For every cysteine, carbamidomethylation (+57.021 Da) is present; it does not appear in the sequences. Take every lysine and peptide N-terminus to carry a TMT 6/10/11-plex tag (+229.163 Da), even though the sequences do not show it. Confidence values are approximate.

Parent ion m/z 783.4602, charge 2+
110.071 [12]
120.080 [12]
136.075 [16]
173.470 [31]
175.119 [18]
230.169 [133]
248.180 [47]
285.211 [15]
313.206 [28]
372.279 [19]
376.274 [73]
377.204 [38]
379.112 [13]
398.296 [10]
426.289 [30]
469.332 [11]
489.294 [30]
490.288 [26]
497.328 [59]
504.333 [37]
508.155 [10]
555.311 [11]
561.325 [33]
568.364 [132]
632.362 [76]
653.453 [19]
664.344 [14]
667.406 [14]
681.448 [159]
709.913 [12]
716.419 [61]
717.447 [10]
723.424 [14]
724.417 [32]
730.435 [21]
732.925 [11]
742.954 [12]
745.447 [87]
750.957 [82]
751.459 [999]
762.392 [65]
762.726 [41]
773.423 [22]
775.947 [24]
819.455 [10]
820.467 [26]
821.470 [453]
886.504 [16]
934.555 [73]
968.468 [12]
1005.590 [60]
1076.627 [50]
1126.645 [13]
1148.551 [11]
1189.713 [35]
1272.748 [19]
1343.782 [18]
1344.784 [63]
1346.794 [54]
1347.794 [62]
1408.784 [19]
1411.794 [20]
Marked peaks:
751.46 → p-64^2
821.47 → y5
681.45 → b5-64
230.17 → whole tag
568.36 → b4-64
745.45 → b5
632.36 → b4
934.56 → y6
376.27 → y1
1005.59 → y7
497.33 → b3-64
1076.63 → y8
377.20 → b1
504.33 → y2
1189.71 → y9
561.33 → b3
724.42 → y4
426.29 → b2-64
490.29 → b2
136.08 → immonium Y
1126.65 → b9-64
717.45 → a5
Sequence: M(ox)LAALPGYQK
Est. probability: 0.99
Mods: oxidation on M1; Chemical formula: C66[13C]8H122N14[15N]2O18S; Calculated monoisotopic mass: 1564.9053 Da; Mass error: +0.4 ppm; Matched intensity: 72%; Cleavages seen: 8 of 9; Protein: t-SNARE coiled-coil homology domain-containing protein (CTHT_0048070, G0SAW9); Location: 91-100; Organism: Chaetomium thermophilum; Measured neutral mass: 1564.906 Da

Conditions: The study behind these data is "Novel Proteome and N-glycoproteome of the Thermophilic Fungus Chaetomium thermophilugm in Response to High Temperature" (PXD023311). Material from Thermochaetoides thermophila was analysed. Conditions of this sample: strain: CGMCC 3.17990; material: mycelium; medium: CCM medium; time: 3 days growth; temperature: 30, 50 and 55 °C mixed in one TMT set; fraction: 6. Digested with trypsin. Spectra were recorded on Q Exactive Plus using HCD fragmentation.